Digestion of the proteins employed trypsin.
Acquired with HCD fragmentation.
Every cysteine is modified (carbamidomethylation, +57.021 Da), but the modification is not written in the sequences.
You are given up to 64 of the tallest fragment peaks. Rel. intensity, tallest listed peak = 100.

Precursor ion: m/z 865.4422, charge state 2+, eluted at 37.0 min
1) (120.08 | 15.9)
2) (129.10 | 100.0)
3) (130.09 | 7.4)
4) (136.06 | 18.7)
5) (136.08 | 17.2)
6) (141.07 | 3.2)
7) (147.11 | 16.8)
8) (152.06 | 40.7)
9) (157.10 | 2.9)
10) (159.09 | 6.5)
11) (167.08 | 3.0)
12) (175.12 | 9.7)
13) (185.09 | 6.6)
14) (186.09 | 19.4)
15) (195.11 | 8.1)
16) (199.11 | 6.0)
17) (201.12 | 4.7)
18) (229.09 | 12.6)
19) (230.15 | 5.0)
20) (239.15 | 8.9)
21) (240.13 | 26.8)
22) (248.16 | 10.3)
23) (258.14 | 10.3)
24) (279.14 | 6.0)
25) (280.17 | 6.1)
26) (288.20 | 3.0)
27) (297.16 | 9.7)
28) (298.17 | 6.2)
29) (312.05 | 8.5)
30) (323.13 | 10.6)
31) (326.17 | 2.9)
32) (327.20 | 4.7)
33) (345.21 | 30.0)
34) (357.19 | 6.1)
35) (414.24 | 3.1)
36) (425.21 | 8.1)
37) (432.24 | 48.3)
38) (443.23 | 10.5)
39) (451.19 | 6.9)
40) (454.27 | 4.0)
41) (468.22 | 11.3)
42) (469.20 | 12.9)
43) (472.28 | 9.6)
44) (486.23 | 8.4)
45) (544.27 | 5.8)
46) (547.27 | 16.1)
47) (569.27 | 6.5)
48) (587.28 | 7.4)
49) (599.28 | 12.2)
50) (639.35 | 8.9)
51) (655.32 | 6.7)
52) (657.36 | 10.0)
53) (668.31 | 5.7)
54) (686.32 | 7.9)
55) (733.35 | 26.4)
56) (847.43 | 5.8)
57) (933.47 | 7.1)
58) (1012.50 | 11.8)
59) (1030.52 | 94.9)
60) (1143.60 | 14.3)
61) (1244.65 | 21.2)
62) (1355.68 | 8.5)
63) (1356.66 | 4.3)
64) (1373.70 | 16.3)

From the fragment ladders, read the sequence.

The precursor's neutral mass is 1728.870 Da, given m/z 865.4422 and charge 2+.

Series: y; read from: C-terminus; start: water plus a proton (19.018):
y1 147.11: +128.09 = K
y2 248.16: +101.05 = T
y3 345.21: +97.05 = P
y4 432.24: +87.03 = S
y5 547.27: +115.03 = D
y6 733.35: +186.08 = W
y8 933.47: +200.12 = possibly L/I + S, or T + V (order not shown)
y9 1030.52: +97.05 = P
y10 1143.60: +113.08 = L/I
y11 1244.65: +101.05 = T
y12 1373.70: +129.05 = E
Last y ion to whole peptide (MH+): 356.18 = a gap that this step does not resolve

b series, N-terminal end first, starting from the mass of a proton (1.007):
b2 229.09: +228.08 = possibly M + P, or N + N (order not shown)
b3 357.19: +128.10 = K
b4 486.23: +129.04 = E
b5 587.28: +101.05 = T

Together the steps give <228.08>KETLP<200.12>WDSPTK, with each open stretch written as its mass. I and L are not distinguished.

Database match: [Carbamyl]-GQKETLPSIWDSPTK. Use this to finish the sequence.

The gap of 228.08 is [Carbamyl]-GQ, calculated 228.086.
The gap of 200.12 is SI, calculated 200.116.
Whole peptide: calculated 1728.868 Da, measured 1728.870.

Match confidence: 0.99
Interpreted peaks: y1-H2O 129.10 | y9 1030.52 | y4 432.24 | y3 345.21 | internal-KE-H2O 240.13 | y6 733.35 | y11 1244.65 | y1 147.11 | y12 1373.70 | y5 547.27 | y10 1143.60 | b4-NH3 469.20 | b2 229.09 | internal-PSIWD 599.28 | y9-H2O 1012.50 | b4-H2O 468.22 | internal-KE 258.14 | y2 248.16 | internal-KETL 472.28 | y12-H2O 1355.68 | b4 486.23 | internal-PSIWDS 686.32 | y1-NH3 130.09 | b5 587.28 | y8 933.47 | internal-PS 185.09 | b5-H2O 569.27 | imm. W 159.09 | internal-LPS 298.17 | b3 357.19 | internal-LPS-H2O 280.17 | internal-PT 199.11 | y2-H2O 230.15 | internal-SI 201.12 | y3-H2O 327.20 | y12-NH3 1356.66 | y4-H2O 414.24 | internal-PS-H2O 167.08 | internal-PS-CO 157.10